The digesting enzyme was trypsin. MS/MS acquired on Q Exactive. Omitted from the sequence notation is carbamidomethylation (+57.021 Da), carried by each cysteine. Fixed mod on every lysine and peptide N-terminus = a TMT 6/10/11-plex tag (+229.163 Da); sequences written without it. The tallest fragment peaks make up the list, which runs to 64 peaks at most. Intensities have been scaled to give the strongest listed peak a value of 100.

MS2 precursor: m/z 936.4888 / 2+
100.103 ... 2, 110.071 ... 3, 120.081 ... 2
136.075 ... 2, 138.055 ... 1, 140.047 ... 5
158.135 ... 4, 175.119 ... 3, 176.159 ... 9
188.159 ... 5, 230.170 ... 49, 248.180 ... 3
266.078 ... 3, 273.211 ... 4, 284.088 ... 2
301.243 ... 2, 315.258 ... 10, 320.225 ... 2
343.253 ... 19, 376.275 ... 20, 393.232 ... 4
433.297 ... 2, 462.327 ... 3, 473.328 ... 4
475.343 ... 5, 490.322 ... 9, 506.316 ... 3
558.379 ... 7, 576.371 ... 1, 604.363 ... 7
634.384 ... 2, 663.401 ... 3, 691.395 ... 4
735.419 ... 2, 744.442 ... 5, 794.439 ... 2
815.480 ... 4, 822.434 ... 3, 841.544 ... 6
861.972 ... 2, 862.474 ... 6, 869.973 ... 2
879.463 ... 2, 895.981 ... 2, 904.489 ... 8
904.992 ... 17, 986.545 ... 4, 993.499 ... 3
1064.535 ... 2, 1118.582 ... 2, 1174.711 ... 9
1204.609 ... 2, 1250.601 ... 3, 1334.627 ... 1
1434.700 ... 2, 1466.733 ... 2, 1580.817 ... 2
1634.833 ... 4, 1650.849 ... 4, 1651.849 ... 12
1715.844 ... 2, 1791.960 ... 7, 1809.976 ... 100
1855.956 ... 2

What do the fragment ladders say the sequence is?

In neutral form, the 2+ precursor at m/z 936.4888 has a mass of 1870.963 Da.

The b series goes from the N-terminus, and its starting value is a proton (1.007):
b1 343.253: +342.246 = L/I with the terminal +229.16
b2 490.322: +147.069 = F
b3 604.363: +114.041 = N
b4 691.395: +87.032 = S
b5 822.434: +131.039 = M
b6 879.463: +57.029 = G
b7 993.499: +114.036 = N
b8 1064.535: +71.036 = A
b? 1250.601: +186.066 = perhaps W, or A + D, or E + G (order unknown)
Delta (MH+ - H2O - last b): 603.36 = a stretch of undetermined residues

The steps fix LFNSMGNA[186.066][603.36], where a mass stands for residues that they leave open. Read L as L or I.

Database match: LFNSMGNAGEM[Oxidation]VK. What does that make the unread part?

Gap 186.066 -> GE (186.064)
Gap 603.36 -> M[Oxidation]VK[TMT6plex] (603.362)
Peptide mass: 1870.969 Da (calculated).

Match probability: 99%
Fragment assignments:
  120.08 F immonium
  230.17 intact tag
  315.26 a1+
  343.25 b1+
  376.28 y1+
  462.33 a2+
  475.34 y2+
  490.32 b2+
  558.38 y3-CH4SO+
  576.37 a3+
  604.36 b3+
  663.40 a4+
  691.40 b4+
  744.44 y5-CH4SO+
  794.44 a5+
  815.48 y6-CH4SO+
  822.43 b5+
  879.46 b6+
  904.49 prec-CH4SO++
  904.99 prec-CH4SO++ isotope
  986.55 y8-CH4SO+
  993.50 b7+
  1064.54 b8+
  1204.61 y10-CH4SO+
  1250.60 b10+